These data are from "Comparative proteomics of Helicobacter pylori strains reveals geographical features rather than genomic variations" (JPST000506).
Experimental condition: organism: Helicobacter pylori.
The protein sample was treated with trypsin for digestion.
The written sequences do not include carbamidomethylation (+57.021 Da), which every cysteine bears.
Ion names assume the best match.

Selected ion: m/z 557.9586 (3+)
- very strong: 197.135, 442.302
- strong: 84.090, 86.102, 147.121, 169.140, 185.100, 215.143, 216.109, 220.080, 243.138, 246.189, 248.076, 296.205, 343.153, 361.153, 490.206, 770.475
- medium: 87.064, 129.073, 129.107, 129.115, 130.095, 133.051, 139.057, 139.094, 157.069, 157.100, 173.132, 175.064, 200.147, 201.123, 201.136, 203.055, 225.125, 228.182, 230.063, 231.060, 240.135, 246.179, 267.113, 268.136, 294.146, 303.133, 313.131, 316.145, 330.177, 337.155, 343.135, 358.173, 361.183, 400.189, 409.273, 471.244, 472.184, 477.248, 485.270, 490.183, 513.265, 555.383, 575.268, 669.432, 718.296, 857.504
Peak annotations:
173.132  y3^2+
220.080  a2
230.063  b2-H2O
246.179  y2
248.076  b2
303.133  internal-STN
343.135  b3-H2O
361.153  b3
442.302  y4
471.244  internal-LELD
472.184  b4-H2O
490.206  b4
513.265  internal-PSTNI
555.383  y5
669.432  y6
718.296  b6
770.475  y7
857.504  y8
Top candidate: CSLELDPSTNIPVVK
Confidence in the match: very high, 99%
Not ruled out: nothing close
Modified residues: only the fixed ones; Calculated mass: 1670.8549 Da; Mass error: -0.6 ppm; Matched intensity: 36%; Bonds covered: 11 of 14; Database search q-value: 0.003; Precursor neutral mass: 1670.854 Da; Residues the ladder does not order: C1-S2, L5-D6, V14-K15